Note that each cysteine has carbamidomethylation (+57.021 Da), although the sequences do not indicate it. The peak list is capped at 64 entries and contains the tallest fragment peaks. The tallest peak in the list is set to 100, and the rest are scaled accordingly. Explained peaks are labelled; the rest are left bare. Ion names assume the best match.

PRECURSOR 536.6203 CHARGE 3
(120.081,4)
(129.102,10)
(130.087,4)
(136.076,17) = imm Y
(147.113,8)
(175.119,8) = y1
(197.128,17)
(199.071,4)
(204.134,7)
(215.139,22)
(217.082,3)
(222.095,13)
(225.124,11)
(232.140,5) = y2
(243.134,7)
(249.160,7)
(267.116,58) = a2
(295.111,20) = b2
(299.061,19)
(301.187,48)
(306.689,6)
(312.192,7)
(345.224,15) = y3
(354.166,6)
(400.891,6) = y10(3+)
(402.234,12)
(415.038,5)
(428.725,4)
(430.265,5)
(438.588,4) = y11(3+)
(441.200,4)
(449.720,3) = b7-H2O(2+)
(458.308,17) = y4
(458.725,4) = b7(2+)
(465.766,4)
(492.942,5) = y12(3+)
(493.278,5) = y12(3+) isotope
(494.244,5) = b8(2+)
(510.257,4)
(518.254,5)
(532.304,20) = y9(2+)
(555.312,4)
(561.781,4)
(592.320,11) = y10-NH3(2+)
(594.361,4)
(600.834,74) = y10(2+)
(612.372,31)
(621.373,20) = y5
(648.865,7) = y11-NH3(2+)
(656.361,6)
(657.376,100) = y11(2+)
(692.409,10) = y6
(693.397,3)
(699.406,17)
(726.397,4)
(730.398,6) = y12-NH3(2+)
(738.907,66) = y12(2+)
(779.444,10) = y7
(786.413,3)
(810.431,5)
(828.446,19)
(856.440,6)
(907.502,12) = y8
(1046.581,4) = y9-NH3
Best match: MYIHRQSAYLLGR (secure)
Calculated mass: 1606.8402 Da
Precursor mass error: -0.7 ppm
Taxon: Homo sapiens
Precursor neutral mass: 1606.839 Da
Stretches of unproven order: none
Probable co-eluting peptide: ELESPLTPGK (2+), giving y1 147.113, y2 204.134, b2 243.134, y3 301.187, y4 402.234, y6 612.372, y7 699.406, y8 828.446

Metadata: The sample is from Homo sapiens. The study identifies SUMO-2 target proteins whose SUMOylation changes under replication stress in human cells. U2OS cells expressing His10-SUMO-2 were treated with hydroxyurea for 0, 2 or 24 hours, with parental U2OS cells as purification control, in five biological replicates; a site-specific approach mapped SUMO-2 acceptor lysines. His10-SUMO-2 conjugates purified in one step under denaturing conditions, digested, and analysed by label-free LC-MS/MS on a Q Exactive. Recorded for this sample: strain: U2OS; treatment: untreated; time: 0 h; extract: His10-SUMO-2 conjugate purification (denaturing). Spectra were acquired by HCD fragmentation.